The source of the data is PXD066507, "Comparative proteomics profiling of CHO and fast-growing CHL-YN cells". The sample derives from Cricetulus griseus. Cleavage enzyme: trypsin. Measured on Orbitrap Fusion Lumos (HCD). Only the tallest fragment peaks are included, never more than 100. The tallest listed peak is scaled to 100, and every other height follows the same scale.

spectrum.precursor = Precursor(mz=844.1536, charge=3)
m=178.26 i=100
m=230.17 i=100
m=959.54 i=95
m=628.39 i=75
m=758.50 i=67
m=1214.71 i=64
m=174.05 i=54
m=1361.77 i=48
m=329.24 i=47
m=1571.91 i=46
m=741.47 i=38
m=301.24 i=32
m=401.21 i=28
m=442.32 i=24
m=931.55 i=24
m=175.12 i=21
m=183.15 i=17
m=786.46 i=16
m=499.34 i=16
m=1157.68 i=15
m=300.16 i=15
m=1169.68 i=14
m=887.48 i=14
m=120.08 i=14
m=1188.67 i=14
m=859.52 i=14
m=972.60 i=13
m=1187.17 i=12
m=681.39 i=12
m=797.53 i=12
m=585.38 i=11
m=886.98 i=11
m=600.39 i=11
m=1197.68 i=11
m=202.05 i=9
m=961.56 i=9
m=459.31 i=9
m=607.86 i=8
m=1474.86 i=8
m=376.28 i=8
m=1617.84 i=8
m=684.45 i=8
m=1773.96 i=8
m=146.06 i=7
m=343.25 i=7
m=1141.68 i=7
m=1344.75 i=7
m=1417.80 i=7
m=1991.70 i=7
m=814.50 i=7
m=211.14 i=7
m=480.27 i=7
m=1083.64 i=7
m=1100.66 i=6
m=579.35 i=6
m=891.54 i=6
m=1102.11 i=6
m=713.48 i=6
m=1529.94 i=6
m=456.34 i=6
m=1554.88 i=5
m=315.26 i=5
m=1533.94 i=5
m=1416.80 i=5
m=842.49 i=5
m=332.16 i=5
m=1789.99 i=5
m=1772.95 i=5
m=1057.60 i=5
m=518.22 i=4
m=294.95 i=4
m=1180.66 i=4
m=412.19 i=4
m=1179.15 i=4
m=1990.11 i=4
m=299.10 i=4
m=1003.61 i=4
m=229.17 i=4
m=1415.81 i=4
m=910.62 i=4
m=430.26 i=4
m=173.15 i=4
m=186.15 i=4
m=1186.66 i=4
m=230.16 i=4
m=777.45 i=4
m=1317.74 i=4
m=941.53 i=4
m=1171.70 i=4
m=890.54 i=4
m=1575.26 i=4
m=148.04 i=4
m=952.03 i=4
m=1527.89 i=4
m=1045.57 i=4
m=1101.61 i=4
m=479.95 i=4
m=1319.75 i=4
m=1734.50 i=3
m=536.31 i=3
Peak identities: y1+ +R 175.12; y3+ +PE 401.21; y5+ +TK(tmt) 859.52; y5++ 430.26; y6+ +L 972.60; y7+ +Q 1100.66; y8+ +G 1157.68; y8++ 579.35; y9+ +G 1214.71; y9++ 607.86; y10+ +F 1361.77; y10++ 681.39; y11+ +L 1474.86; y12+ +P 1571.91; y12++ 786.46; y13+ +W(diox) 1789.99; y14++ +L 952.03; y17++ +LGE 1101.61; b1+ +(tmt)-V 329.24; b2+ +L 442.32; b3+ +G 499.34; b4+ +E 628.39; b5+ +L 741.47; b6+ +W(diox) 959.54; b8+ +PL 1169.68; y5-NH3+ 842.49; y7-NH3+ 1083.64; y9-NH3+ 1197.68; y10-NH3+ 1344.75; y12-NH3+ 1554.88; y12-H2O++ 777.45; y13-NH3++ 886.98; b6-H2O+ 941.53; a1+ 301.24; a4+ 600.39; a5+ 713.48; a6+ 931.55; a8+ 1141.68; int PL-CO 183.15; int PL 211.14; int LGE 300.16; int LW(diox) 332.16; int TK(tmt) 459.31; int GELW(diox) 518.22; imm(F) 120.08; cleaved tag 230.17; y13-NH3++ isotope 887.48; y17++ isotope 1102.11
Sequence: (tmt)-VLGELW(diox)PLFGGQLTK(tmt)PER
Reliability: 90%
Mass error: +1.1 ppm | Share of listed intensity explained: 65% | Observed mass: 2529.439 Da